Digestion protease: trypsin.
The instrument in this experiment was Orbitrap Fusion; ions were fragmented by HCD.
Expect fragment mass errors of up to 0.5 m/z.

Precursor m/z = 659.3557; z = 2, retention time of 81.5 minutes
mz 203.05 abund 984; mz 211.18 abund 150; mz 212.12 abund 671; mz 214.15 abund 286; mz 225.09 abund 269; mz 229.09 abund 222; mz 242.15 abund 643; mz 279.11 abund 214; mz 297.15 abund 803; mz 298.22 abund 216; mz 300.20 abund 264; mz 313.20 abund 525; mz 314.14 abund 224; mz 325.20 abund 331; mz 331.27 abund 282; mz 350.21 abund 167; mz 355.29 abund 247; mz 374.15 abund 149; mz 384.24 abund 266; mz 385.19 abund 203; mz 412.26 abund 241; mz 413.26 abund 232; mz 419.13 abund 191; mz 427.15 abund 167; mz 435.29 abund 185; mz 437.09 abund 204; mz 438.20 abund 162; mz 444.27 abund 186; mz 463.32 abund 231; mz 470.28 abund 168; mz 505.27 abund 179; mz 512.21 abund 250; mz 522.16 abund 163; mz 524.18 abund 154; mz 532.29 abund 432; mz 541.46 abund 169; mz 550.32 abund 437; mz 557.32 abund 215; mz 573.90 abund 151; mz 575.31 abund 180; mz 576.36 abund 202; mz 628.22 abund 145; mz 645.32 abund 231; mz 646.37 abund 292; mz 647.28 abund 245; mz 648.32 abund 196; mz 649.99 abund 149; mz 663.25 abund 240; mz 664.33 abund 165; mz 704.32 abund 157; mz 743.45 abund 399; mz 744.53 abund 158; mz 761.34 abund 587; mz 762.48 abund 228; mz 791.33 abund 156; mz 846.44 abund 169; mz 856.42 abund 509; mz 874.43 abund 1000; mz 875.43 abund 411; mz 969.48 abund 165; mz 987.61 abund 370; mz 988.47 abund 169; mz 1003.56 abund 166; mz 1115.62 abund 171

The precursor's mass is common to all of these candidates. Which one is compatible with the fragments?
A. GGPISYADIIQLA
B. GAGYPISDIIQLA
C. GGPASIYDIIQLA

A, namely GGPISYADIIQLA. Count of matched b and y ions: 14 for A, 10 for B and 10 for C.

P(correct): 99%
Peak identities: 874.43 = b9, 203.05 = y2, 212.12 = b3, 761.34 = b8, 313.20 = y3-H2O, 856.42 = b9-H2O, 875.43 = b9 iso1, 743.45 = y7, 987.61 = b10, 325.20 = b4, 646.37 = b7, 331.27 = y3, 384.24 = a5, 412.26 = b5, 762.48 = b8 iso1, 557.32 = y5 or b6-H2O, 444.27 = y4, 575.31 = b6, 1115.62 = b11, 846.44 = a9, 988.47 = b10 iso1, 969.48 = b10-H2O, 744.53 = y7 iso1